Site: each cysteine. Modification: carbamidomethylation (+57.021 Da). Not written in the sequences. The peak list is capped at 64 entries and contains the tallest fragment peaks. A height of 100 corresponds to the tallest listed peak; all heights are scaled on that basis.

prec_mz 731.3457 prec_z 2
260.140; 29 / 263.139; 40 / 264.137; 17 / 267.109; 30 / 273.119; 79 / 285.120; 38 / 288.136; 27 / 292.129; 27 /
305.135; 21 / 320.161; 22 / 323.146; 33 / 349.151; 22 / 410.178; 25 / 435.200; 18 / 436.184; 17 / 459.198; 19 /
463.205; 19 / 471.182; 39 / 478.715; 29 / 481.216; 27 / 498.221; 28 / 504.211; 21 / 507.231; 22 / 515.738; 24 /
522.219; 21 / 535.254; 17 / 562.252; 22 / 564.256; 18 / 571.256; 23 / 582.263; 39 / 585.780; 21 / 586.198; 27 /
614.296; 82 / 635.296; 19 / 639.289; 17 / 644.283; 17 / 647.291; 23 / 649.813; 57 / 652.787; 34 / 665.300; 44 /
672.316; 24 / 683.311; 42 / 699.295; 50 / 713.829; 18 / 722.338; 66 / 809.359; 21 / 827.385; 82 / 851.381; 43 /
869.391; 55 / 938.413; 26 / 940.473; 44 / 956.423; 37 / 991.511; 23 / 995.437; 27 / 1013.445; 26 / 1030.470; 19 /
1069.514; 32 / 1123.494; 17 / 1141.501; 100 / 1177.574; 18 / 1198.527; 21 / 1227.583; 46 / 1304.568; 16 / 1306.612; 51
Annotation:
y2 +EH 285.120
y4 +GE 471.182
y6 +LD 699.295
y7 +K 827.385
y8 +I 940.473
y9 +E 1069.514
y9++ 535.254
y10++ +T 585.780
y11 +G 1227.583
y11++ 614.296
y12++ +A 649.813
b3 +YAG 292.129
b5 +TE 522.219
b6 +I 635.296
b9 +KLD 991.511
b11 +GE 1177.574
b12 +E 1306.612
y2-H2O 267.109
b5-H2O 504.211
a3 264.137
parent-H2O++ 722.338
Top candidate: YAGTEIKLDGEEH
ID confidence: 99%
Could also be: none
Error: -1.0 ppm
Share of listed intensity explained: 39%
Taxon: Myxococcus xanthus
Peptide ends: one end was not made by the enzyme

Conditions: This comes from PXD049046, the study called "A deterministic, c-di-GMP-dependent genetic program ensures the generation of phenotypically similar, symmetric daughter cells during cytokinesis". organism=Myxococcus xanthus. Proteins were proteolysed with trypsin. MS instrument: Orbitrap Exploris 480 | fragmentation: HCD.